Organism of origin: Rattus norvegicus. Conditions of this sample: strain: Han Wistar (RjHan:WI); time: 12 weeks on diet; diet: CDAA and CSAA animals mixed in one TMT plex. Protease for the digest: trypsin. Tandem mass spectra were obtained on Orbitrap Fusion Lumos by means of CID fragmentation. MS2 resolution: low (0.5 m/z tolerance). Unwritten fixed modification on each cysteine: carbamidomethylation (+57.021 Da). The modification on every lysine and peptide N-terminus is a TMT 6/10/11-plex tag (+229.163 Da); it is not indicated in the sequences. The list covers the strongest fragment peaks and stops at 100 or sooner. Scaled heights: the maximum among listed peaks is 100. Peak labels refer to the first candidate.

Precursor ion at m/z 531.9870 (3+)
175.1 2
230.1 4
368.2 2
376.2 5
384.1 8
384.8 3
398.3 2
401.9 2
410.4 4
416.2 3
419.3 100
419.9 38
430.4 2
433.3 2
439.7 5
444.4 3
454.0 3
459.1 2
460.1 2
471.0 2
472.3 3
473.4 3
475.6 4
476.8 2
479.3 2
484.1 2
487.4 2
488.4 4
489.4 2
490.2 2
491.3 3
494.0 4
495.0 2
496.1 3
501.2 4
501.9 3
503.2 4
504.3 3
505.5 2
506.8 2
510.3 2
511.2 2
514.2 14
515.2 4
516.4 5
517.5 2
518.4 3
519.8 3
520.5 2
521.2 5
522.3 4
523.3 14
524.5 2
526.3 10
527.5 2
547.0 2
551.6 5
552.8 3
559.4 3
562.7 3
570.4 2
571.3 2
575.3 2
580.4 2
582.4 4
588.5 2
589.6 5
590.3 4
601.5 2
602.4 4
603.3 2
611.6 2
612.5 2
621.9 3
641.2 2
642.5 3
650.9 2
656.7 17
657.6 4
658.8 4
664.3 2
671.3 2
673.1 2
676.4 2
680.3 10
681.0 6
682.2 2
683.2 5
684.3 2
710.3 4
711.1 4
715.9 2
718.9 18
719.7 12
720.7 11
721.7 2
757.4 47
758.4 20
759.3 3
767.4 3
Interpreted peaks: 419.3 [y5++]; 416.2 [b1 +W]; 642.5 [b3 +LL]; 757.4 [b4 +D]; 526.3 [prec-H2O+++]; 758.4 [b4 iso1]
Top hit: WLLDFASKR
Conf.: moderate, 70%
Observed mass: 1592.939 Da